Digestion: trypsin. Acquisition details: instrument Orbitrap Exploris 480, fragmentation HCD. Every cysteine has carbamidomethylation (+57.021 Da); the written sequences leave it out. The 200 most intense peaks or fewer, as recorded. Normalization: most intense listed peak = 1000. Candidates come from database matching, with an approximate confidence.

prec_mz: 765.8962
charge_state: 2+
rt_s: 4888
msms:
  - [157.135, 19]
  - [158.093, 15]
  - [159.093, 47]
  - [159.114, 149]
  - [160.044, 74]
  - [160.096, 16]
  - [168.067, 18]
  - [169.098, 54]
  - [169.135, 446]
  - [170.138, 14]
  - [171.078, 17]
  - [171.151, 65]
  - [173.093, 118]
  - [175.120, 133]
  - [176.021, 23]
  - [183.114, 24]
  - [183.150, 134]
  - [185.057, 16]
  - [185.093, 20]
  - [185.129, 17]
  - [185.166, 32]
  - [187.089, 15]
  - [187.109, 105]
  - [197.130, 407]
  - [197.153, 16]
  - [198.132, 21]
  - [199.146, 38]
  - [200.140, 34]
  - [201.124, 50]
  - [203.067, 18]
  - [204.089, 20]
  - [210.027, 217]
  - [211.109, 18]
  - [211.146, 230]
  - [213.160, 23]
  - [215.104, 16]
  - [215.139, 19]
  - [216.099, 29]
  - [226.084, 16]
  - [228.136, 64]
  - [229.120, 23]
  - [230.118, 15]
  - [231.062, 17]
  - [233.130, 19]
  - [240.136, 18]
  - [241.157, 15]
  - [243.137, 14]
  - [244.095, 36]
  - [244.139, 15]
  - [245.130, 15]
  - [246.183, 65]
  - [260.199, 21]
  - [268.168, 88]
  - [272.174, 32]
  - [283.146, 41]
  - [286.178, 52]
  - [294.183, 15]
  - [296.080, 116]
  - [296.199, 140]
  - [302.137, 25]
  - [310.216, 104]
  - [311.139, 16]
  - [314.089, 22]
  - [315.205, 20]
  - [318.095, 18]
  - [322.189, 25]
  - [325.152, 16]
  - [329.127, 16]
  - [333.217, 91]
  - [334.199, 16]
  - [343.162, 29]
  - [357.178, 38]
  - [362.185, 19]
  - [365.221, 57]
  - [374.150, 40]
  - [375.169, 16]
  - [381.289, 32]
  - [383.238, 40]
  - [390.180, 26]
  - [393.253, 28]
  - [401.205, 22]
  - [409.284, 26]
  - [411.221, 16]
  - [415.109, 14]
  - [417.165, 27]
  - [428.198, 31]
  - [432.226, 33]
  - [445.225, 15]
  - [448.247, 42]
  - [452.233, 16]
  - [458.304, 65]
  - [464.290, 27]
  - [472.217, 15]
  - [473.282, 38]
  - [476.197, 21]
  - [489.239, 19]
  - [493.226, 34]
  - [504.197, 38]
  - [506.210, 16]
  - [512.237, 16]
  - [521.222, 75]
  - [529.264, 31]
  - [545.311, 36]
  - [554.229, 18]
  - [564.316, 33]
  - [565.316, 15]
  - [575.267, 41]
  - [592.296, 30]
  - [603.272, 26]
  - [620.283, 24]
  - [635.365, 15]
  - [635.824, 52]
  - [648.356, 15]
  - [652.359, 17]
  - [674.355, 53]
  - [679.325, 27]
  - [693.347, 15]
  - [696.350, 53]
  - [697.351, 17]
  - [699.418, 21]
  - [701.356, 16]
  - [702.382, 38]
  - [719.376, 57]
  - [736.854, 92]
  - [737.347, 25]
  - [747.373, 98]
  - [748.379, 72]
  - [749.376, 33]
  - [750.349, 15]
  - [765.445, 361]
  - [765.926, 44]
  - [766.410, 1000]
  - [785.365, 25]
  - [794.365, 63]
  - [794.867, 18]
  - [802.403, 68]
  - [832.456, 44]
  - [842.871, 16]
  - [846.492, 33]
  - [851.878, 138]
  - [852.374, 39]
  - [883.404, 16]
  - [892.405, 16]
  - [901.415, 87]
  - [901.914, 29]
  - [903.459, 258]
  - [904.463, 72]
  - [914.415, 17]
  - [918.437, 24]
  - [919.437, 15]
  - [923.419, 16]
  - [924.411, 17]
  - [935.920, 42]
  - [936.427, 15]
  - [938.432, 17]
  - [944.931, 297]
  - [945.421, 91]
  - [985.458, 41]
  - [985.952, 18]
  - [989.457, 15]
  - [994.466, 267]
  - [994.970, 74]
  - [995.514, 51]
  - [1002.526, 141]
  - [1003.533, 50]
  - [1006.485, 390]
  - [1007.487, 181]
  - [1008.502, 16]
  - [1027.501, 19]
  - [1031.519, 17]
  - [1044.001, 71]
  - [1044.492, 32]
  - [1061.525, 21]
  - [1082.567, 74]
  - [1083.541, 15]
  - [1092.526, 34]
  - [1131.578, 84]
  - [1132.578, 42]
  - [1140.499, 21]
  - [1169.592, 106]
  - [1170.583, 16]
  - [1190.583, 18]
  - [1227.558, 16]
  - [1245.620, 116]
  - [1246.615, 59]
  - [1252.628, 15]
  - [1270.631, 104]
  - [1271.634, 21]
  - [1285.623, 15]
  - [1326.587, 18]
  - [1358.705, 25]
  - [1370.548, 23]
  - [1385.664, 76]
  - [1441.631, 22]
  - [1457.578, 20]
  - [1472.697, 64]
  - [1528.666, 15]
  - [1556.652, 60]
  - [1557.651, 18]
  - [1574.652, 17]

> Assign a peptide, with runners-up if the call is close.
{"TALNEVTQELQER": "confident, 99%"}

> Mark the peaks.
175.120 → y1
432.226 → y3
545.311 → y4
674.355 → y5
802.403 → y6
903.459 → y7
452.233 → y7++
1002.526 → y8
1131.578 → y9
1245.620 → y10
1358.705 → y11
173.093 → b2
286.178 → b3
529.264 → b5
158.093 → y1-NH3
268.168 → b3-H2O
512.237 → b5-NH3
904.463 → y7 M+1
1003.533 → y8 M+1
1132.578 → y9 M+1
1246.615 → y10 M+1